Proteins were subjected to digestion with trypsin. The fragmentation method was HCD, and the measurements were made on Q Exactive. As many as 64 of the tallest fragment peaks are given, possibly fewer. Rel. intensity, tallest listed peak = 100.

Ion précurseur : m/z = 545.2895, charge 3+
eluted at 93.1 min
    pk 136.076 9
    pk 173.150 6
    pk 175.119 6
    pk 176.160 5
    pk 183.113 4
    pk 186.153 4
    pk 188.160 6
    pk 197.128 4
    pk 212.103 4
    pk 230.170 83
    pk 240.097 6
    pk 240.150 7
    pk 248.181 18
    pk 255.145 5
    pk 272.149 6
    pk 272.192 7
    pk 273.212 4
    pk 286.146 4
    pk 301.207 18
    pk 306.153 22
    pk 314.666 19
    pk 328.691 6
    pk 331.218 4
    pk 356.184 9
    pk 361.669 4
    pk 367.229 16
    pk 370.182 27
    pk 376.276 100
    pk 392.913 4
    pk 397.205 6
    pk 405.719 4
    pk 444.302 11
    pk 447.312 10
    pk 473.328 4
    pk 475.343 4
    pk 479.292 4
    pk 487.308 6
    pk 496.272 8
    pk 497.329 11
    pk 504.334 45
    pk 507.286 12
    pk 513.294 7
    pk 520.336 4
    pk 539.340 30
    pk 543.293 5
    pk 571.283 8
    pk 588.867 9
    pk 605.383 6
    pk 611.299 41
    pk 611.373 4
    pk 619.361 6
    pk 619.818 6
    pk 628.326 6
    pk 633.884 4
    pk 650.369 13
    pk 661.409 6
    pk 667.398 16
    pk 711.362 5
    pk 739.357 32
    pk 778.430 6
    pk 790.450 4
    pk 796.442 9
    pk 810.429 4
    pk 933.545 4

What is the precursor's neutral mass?
First m/z − 1.00728, then × 3: 1632.847 Da.

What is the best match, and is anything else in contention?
{"(tmt)-HEDQVEQYK(tmt)": "99%"}

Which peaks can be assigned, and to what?
imm. Y at 136.076, intact tag at 230.170, b3(2+) at 306.153, b4-17(2+) at 361.669, b1 at 367.229, b4(2+) at 370.182, y1 at 376.276, b2 at 496.272, y2 at 539.340, b3 at 611.299, y3-17 at 650.369, y3 at 667.398, a4 at 711.362, b4 at 739.357, y4-18 at 778.430, y4 at 796.442

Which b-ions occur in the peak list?
b1, b2, b3 and b4.

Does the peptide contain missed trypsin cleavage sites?
Missed sites: 0.

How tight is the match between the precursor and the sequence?
The error is -2.8 ppm relative to the theoretical m/z of 545.2911.